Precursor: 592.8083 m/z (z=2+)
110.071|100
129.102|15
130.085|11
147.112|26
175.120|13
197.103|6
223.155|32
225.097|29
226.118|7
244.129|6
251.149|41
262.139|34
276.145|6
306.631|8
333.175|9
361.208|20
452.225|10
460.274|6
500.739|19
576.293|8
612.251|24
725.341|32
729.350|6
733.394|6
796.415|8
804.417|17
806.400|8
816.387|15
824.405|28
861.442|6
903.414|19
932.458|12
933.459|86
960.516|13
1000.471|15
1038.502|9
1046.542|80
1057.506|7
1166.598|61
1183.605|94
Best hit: HSVQC[Carbamidomethyl]LVVDK - 0.99
Chemical formula: C50H85N15O16S | Calculated monoisotopic mass: 1183.6019 Da | Error: +0.1 ppm | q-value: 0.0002 | Neutral mass: 1183.602 Da | Residues the ladder does not order: H1-S2
Peaks accounted for:
m/z 110.071: imm H
m/z 129.102: y1-H2O
m/z 130.085: y1-NH3
m/z 147.112: y1
m/z 197.103: a2
m/z 225.097: b2
m/z 244.129: y2-H2O
m/z 262.139: y2
m/z 306.631: b5++
m/z 361.208: y3
m/z 452.225: b4
m/z 460.274: y4
m/z 612.251: b5
m/z 725.341: b6
m/z 733.394: y6
m/z 796.415: a7
m/z 806.400: b7-H2O
m/z 824.405: b7
m/z 861.442: y7
m/z 960.516: y8
m/z 1038.502: b9

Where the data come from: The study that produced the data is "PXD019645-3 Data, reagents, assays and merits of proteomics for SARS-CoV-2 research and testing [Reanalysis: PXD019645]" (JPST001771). Digestion of the proteins employed trypsin. Acquisition was done on Orbitrap Fusion Lumos.